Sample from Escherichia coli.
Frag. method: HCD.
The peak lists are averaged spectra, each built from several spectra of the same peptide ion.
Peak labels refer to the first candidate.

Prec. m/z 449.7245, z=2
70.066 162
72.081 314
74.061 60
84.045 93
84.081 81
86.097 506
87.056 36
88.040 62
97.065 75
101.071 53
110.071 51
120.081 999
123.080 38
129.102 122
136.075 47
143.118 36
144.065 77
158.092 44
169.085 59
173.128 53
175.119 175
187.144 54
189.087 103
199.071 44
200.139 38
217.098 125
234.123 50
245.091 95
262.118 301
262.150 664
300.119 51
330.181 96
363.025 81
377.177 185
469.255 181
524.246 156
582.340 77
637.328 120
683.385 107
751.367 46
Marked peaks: 86.097 [Imm-L/I]; 87.056 [Imm-N]; 120.081 [Imm-F]; 158.092 [y1-NH3]; 175.119 [y1]; 234.123 [a2]; 245.091 [b2-NH3]; 262.118 [b2]; 262.150 [y2]; 377.177 [y3]; 524.246 [y4]; 637.328 [y5]; 751.367 [y6]
Sequence: FNLFN[Deamidated]SR
Conf.: 0.99
Not ruled out: none close
Modified residues: deamidation on N5
Chemical formula: C41H59N11O12
Calculated monoisotopic mass: 897.4345 Da
Share of listed intensity explained: 59%
Protein: Respiratory nitrate reductase 1 beta chain (narH, P11349)
Residues: 491-497
Species: Escherichia coli